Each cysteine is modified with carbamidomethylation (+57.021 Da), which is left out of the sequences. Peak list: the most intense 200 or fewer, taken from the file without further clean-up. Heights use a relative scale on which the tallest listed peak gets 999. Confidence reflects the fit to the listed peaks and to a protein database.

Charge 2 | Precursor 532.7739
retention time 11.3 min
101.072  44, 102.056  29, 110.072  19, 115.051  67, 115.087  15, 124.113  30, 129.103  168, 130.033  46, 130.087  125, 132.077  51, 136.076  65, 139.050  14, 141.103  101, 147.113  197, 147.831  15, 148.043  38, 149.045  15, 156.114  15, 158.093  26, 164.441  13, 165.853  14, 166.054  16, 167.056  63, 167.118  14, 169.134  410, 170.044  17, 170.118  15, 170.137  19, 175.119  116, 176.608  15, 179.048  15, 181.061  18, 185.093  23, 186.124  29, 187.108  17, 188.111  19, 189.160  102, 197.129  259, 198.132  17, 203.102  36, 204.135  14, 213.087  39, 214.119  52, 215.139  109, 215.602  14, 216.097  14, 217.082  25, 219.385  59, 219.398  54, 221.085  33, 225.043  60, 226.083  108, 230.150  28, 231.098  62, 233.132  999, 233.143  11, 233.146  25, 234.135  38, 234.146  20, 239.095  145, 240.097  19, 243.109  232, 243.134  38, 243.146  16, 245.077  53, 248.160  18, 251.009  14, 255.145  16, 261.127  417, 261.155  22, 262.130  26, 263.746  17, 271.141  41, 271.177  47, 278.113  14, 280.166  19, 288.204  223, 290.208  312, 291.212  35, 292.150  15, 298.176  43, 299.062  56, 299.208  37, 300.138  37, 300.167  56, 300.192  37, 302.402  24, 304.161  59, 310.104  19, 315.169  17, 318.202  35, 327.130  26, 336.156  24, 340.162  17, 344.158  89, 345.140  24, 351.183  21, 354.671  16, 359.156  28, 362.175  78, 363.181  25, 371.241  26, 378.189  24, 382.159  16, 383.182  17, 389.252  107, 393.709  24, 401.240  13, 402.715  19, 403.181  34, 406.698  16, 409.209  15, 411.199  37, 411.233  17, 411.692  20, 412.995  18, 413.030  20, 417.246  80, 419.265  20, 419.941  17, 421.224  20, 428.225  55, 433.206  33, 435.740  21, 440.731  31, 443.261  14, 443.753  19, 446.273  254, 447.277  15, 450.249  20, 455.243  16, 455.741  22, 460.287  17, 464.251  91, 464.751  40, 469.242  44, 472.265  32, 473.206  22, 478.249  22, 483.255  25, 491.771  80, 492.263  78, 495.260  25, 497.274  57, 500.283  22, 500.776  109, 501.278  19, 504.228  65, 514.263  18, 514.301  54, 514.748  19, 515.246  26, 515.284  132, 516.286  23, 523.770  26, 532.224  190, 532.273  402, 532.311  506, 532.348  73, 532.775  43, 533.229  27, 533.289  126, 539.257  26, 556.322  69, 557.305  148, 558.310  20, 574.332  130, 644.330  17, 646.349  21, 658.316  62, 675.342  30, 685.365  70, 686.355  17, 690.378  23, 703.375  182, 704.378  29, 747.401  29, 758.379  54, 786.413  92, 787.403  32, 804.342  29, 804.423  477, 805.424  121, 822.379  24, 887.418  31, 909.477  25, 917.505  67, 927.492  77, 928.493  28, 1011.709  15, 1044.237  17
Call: M[+15.9949]LTEQGK[+114.0429]K, probability 99%
Mods: oxidation on M1 and a diglycine remnant of ubiquitin on K7 | Precursor mass error: +0.0 ppm | Share of listed intensity explained: 39% | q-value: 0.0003 | Neutral mass: 1063.533 Da
Ions assigned:
m/z 101.072: imm(Q)
m/z 102.056: imm(E)
m/z 129.103: y1-H2O+
m/z 130.087: y1-NH3+
m/z 147.113: y1+
m/z 197.129: b2-CH4SO+
m/z 198.132: b2-CH4SO+ 13C
m/z 233.132: a2+
m/z 234.135: a2+ 13C
m/z 261.127: b2+
m/z 262.130: b2+ 13C
m/z 298.176: b3-CH4SO+
m/z 359.156: internal-TEQ
m/z 362.175: b3+
m/z 363.181: b3+ 13C
m/z 371.241: y2-H2O+
m/z 389.252: y2+
m/z 393.709: y6-H2O++
m/z 402.715: y6++
m/z 428.225: internal-QGK[+114.0429]
m/z 446.273: y3+
m/z 447.277: y3+ 13C
m/z 450.249: y7-H2O++
m/z 473.206: b4-H2O+
m/z 500.776: parent-CH4SO++
m/z 501.278: parent-CH4SO++ 13C
m/z 523.770: parent-H2O++
m/z 532.775: parent++
m/z 556.322: y4-H2O+
m/z 557.305: y4-NH3+
m/z 558.310: y4-NH3+ 13C
m/z 574.332: y4+
m/z 685.365: y5-H2O+
m/z 703.375: y5+
m/z 704.378: y5+ 13C
m/z 786.413: y6-H2O+
m/z 787.403: y6-NH3+
m/z 804.423: y6+
m/z 805.424: y6+ 13C
m/z 917.505: y7+

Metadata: Derived from Homo sapiens. Sample conditions: strain: U2OS; material: cells; treatment: MG132 (proteasome inhibitor); dose: 10 µM; time: 4 h; medium: DMEM with 10% fetal bovine serum; extract: diGly (K-ε-GG) antibody enrichment; fraction: pool P2. Digestion of the proteins employed trypsin. Instrument and fragmentation method: Q Exactive, HCD.